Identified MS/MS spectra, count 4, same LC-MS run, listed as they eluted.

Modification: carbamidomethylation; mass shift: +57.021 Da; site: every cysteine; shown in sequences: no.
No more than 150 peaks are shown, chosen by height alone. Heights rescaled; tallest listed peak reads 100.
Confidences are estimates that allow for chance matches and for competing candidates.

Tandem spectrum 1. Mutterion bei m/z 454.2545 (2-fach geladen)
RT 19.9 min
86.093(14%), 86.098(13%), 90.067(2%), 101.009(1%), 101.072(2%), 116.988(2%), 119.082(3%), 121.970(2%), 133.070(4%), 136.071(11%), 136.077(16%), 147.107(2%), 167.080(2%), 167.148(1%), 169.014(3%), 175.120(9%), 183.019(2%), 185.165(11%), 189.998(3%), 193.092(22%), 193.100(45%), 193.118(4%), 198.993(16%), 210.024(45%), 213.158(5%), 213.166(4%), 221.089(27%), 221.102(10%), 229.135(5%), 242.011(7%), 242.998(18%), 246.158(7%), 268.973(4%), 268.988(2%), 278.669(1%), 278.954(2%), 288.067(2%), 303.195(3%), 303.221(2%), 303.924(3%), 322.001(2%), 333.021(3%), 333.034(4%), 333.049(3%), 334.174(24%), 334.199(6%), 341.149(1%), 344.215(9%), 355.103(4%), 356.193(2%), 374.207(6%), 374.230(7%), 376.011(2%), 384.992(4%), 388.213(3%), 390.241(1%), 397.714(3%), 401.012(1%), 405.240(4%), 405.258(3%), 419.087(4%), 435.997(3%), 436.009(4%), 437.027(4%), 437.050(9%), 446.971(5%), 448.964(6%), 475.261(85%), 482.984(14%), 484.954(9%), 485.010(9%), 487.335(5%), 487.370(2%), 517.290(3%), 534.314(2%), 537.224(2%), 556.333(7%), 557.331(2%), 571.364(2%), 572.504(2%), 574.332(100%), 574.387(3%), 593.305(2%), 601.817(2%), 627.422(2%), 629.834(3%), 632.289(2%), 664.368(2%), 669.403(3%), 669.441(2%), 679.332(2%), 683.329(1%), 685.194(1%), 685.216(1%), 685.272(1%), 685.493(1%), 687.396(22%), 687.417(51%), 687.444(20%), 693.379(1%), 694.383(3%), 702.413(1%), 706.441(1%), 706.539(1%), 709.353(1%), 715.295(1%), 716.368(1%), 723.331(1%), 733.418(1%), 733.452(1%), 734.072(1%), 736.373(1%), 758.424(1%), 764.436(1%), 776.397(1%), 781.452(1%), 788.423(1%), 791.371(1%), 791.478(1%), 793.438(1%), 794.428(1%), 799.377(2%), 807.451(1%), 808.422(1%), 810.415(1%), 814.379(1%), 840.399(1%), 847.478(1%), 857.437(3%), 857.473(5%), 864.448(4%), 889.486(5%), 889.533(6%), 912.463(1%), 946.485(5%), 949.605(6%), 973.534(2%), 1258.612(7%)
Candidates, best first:
1. GYLVTQAR - 95%
Fragment ions:
175.12	y1
246.16	y2
475.26	y4
574.33	y5
687.42	y6
344.22	y6 2+
221.09	b2
334.17	b3
278.67	y5-H2O 2+
669.40	y6-H2O
716.37	b7-NH3
193.10	a2
86.10	immonium L/I
101.07	immonium Q
136.08	immonium Y

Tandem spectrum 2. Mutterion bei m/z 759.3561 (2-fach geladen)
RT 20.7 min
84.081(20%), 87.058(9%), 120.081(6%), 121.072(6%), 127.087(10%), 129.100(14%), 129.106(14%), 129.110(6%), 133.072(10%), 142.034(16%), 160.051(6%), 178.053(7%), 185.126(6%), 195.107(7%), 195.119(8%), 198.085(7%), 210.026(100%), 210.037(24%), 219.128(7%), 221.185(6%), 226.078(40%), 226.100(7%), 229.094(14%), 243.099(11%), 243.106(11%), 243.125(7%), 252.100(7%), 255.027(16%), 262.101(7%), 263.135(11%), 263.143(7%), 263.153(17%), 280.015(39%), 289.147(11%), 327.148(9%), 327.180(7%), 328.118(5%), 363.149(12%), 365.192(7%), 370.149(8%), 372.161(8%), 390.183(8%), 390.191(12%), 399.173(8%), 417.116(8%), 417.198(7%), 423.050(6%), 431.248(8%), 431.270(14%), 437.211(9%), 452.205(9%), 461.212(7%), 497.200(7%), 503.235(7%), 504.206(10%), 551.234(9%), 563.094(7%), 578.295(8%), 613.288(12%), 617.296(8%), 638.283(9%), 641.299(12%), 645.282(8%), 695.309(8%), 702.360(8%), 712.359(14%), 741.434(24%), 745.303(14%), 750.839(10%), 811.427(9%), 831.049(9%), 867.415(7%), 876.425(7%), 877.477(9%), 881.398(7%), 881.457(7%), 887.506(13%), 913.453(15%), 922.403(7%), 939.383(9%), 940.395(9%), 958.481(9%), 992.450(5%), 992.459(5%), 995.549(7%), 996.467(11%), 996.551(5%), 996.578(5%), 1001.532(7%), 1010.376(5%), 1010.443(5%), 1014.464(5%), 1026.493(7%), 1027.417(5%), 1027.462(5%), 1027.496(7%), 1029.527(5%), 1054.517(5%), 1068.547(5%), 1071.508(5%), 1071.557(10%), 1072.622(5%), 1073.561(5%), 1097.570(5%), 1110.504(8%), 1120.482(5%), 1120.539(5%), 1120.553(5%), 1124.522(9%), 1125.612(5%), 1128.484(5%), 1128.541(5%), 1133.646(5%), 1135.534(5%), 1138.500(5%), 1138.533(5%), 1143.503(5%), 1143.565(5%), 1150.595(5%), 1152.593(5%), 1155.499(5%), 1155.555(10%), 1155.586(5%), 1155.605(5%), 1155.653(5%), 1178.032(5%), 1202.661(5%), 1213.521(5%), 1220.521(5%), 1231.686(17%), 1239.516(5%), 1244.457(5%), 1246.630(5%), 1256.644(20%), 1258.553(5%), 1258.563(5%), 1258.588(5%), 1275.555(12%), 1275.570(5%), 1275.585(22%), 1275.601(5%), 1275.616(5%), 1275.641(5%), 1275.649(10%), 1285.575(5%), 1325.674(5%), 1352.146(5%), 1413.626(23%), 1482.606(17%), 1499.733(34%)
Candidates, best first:
1. NQFGGHAVESKTEN - 90%
Fragment ions:
262.10	y2
363.15	y3
1014.46	y9
1071.51	y10
1275.59	y12
243.11	b2
1027.46	b10
1155.56	b11
996.47	y9-H2O
1110.50	y11-H2O
1258.56	y12-NH3
226.08	b2-NH3
372.16	b3-H2O
922.40	b9-H2O
1010.44	b10-NH3
1138.53	b11-NH3
750.84	parent-NH3 2+
84.08	immonium K-NH3
120.08	immonium F

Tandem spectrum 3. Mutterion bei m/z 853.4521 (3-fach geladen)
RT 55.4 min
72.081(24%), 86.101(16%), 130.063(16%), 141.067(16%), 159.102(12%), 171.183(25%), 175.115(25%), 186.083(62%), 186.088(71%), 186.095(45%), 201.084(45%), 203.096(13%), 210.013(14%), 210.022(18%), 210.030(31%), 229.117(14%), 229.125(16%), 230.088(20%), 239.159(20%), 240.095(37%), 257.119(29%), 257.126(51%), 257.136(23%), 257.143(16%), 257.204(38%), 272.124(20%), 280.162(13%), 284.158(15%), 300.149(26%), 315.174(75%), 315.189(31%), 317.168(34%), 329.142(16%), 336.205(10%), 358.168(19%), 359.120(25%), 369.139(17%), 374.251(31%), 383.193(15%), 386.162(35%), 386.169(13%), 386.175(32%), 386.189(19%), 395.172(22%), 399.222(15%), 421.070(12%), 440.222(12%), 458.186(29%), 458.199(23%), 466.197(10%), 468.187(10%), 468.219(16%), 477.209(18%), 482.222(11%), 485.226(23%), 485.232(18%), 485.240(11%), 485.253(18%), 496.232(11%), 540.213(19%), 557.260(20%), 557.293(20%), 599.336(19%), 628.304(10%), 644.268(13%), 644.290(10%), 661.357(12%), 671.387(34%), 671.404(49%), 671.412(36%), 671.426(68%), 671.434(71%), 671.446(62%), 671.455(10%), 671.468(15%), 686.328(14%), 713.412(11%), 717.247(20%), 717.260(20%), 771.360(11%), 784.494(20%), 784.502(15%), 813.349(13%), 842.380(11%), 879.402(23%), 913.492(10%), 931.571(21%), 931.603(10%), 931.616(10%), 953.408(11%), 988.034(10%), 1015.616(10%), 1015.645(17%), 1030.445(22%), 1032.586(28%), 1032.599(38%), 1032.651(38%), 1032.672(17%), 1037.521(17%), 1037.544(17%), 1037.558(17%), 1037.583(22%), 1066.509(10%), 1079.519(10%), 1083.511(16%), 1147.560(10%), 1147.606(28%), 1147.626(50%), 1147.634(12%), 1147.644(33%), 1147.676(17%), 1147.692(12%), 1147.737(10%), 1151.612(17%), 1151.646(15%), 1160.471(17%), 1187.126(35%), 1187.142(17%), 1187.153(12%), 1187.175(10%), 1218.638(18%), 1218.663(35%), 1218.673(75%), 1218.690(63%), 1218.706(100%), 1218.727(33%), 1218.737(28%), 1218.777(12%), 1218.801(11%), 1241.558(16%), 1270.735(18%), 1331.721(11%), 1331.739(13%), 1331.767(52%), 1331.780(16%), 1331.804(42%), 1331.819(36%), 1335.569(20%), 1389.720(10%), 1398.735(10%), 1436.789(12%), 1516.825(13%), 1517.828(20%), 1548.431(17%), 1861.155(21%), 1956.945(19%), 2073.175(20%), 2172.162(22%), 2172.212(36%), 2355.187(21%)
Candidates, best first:
1. NAAEVVNDEVWLADTFIPTVAKR - 99%
Fragment ions:
374.25	y3
671.43	y6
784.50	y7
931.57	y8
1147.64	y10
1218.69	y11
1331.77	y12
1517.83	y13
988.03	y17 2+
1037.56	y18 2+
1151.61	y20 2+
1187.13	y21 2+
186.09	b2
257.13	b3
386.16	b4
485.23	b5
2355.19	y21-H2O
240.10	b3-NH3
369.14	b4-NH3
229.13	a3
272.12	int. AAE
359.12	int. NDE
399.22	int. AEVV
458.19	int. VNDE
72.08	immonium V

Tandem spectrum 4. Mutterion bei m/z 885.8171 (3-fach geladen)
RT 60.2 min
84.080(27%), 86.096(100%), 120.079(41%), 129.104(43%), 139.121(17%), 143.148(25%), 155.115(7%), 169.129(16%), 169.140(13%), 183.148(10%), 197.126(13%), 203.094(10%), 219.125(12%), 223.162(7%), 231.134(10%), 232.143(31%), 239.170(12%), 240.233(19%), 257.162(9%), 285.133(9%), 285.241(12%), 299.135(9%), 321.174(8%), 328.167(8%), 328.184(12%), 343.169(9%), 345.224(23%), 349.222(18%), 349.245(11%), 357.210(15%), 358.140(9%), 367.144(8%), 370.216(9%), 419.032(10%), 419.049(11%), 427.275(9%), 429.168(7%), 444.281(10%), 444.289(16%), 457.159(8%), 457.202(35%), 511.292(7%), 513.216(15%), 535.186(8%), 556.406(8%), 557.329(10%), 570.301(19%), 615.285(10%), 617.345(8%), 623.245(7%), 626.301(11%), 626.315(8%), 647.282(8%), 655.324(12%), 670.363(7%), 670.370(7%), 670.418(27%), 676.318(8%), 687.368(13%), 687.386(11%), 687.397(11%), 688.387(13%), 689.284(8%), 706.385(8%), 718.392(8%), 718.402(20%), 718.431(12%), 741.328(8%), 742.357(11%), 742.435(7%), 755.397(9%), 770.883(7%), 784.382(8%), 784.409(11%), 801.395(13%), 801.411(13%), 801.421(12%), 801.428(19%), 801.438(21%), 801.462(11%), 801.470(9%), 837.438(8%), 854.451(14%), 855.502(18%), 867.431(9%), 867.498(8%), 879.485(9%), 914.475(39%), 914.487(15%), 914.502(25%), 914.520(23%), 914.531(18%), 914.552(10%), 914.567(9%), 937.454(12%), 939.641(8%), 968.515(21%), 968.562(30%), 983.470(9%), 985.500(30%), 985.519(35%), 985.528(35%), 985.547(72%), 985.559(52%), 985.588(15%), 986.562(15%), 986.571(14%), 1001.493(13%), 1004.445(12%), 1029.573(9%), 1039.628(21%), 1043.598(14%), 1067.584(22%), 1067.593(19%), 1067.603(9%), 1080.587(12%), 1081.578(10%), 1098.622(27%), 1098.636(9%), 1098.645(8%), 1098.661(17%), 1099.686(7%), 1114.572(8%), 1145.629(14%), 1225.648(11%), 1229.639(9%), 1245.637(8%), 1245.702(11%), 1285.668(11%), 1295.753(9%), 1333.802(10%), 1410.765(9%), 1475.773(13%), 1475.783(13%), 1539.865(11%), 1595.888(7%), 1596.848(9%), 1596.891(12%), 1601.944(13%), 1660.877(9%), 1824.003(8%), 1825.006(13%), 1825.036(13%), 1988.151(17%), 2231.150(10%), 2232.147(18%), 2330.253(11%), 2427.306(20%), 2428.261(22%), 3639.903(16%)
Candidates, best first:
1. LSLKLDPSGGVLDDFIALNNEVLGR - 98%
Fragment ions:
232.14	y2
345.22	y3
444.29	y4
687.39	y6
801.42	y7
914.50	y8
985.55	y9
1098.62	y10
1245.70	y11
1475.77	y13
670.42	b6
968.56	b10
1067.59	b11
1410.77	b14
427.28	y4-NH3
670.36	y6-NH3
784.41	y7-NH3
968.52	y9-NH3
299.14	int. PSGG
457.20	int. NNEV
511.29	int. PSGGVL
84.08	immonium K-NH3
86.10	immonium L/I
120.08	immonium F

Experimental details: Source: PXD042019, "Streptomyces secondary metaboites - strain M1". The sample was prepared from Streptomyces globisporus. A Streptomyces globisporus isolate (strain M1) from the rhizosphere of a traditional medicinal plant was characterised as a source of antimicrobial secondary metabolites. Its intracellular proteome from mycelium of a three-day broth culture was profiled by a single label-free shotgun proteomics run. The sample: strain: M1 (rhizosphere isolate); material: mycelium (intracellular proteins); time: 3 days; extract: tryptic/Lys-C peptides of TCA-precipitated protein. Digest: trypsin. Spectra from TripleTOF 5600.